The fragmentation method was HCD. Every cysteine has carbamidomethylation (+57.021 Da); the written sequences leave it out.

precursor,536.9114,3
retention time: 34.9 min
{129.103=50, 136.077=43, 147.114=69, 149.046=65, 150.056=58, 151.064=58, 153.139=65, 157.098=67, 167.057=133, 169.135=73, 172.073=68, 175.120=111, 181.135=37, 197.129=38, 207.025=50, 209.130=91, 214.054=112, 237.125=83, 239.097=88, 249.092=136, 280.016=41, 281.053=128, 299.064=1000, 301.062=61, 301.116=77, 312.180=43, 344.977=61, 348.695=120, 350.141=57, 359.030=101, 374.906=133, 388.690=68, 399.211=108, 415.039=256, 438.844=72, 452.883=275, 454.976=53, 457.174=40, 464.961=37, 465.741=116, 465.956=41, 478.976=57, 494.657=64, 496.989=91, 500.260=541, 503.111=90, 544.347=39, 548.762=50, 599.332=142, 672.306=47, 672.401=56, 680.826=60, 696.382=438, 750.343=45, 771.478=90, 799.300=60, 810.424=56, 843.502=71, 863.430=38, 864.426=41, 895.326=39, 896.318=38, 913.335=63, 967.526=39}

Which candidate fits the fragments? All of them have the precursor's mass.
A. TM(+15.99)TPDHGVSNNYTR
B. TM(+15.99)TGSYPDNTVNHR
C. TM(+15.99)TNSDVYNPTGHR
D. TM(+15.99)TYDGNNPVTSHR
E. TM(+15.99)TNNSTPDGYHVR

Pick D, TM(+15.99)TYDGNNPVTSHR.

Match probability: 0.99
Matched peaks: y(4) 500.26; y(6) 696.38; y(5) 599.33; b(2) 249.09; y(6)^2 348.70; y(1) 175.12; y(3) 399.21; b(8) 913.34; b(7) 799.30; y(12)^2 680.83; b(3) 350.14; y(7) 810.42; y(10)^2 548.76; y(12)-NH3^2 672.31; y(2) 312.18; imm. Y 136.08; b(8)-H2O 895.33; b(8)-NH3 896.32